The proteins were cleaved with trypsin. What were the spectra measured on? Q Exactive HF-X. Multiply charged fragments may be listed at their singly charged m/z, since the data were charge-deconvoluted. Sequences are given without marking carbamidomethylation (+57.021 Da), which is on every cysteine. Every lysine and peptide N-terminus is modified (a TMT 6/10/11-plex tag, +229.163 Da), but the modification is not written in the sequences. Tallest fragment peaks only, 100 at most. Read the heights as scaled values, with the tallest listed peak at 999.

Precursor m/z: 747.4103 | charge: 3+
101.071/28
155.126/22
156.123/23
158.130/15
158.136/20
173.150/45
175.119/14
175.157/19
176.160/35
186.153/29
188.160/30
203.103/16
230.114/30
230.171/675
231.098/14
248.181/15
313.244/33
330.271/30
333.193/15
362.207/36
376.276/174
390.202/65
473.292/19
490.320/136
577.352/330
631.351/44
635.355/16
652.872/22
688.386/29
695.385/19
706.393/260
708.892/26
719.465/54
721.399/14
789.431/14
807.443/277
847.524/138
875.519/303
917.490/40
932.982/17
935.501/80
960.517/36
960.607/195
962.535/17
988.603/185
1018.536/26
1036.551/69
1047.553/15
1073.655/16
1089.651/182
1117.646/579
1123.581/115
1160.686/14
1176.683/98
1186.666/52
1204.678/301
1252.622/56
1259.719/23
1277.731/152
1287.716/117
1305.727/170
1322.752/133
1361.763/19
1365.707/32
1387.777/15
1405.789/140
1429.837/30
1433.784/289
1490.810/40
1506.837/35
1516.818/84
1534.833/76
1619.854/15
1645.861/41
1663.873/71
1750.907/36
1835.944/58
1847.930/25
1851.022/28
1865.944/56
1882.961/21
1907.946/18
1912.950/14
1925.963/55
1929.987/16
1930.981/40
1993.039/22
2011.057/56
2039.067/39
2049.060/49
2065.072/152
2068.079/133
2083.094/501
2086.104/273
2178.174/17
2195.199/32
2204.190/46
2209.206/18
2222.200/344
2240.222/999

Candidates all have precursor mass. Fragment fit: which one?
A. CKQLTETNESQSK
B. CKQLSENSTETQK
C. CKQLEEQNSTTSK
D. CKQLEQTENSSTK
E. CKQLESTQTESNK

Choice E (CKQLESTQTESNK).

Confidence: very high, 99%
Assigned peaks: y1 (376.276) | y2 (490.320) | y3 (577.352) | y4 (706.393) | y5 (807.443) | y6 (935.501) | y7 (1036.551) | y8 (1123.581) | y9 (1252.622) | y10 (1365.707) | y12 (1851.022) | b1 (390.202) | b3 (875.519) | b4 (988.603) | b5 (1117.646) | b6 (1204.678) | b7 (1305.727) | b8 (1433.784) | b9 (1534.833) | b10 (1663.873) | b11 (1750.907) | b12++ (932.982) | y2-NH3 (473.292) | y4-H2O (688.386) | y5-H2O (789.431) | y6-H2O (917.490) | y7-H2O (1018.536) | b6-H2O (1186.666) | b7-H2O (1287.716) | b9-H2O (1516.818) | b10-H2O (1645.861) | b12-NH3 (1847.930) | a1 (362.207) | a2 (719.465) | a3 (847.524) | a4 (960.607) | a5 (1089.651) | a6 (1176.683) | a7 (1277.731) | a8 (1405.789) | a9 (1506.837) | precursor (2240.222) | int(TE-CO) (203.103) | int(TQ) (230.114) | int(TE) (231.098) | Q immonium (101.071) | whole tag (230.171)